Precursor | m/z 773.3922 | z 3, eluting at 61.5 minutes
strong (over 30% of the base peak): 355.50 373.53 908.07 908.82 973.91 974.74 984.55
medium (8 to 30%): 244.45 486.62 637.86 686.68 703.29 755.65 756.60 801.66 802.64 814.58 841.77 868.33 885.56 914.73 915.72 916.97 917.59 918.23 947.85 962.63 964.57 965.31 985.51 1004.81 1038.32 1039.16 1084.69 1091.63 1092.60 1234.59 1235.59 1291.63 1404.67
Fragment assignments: 973.91: b17++; 984.55: b8; 373.53: y3; 908.07: b16-H2O++; 985.51: b8 iso1; 801.66: y7; 916.97: b16++; 914.73: y8; 1038.32: b18++; 1234.59: b10; 814.58: b6; 486.62: y4; 1004.81: y18++; 885.56: b7; 947.85: y17++; 244.45: y2; 1235.59: b10 iso1; 802.64: y7 iso1; 703.29: b12++; 1291.63: b11; 686.68: y6; 915.72: y8 iso1; 1404.67: b12; 1084.69: y10; 964.57: b17-H2O++
Shortlist: {"YFNPYEAVSYGLIDTVLEPK": "99%"}
Mods: none; Organism: Chlamydomonas reinhardtii; Order not shown by the fragments: Y1-F2, P4-E6, S9-Y10, T15-V16, P19-K20

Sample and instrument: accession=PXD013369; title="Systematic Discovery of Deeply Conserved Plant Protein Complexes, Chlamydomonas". Organism(s): Chlamydomonas reinhardtii. The sample: run type: fraction series; material: whole cells; fraction: 50. Proteolysis: trypsin. Which fragmentation method? CID. Fragment m/z values are accurate only to about 0.5.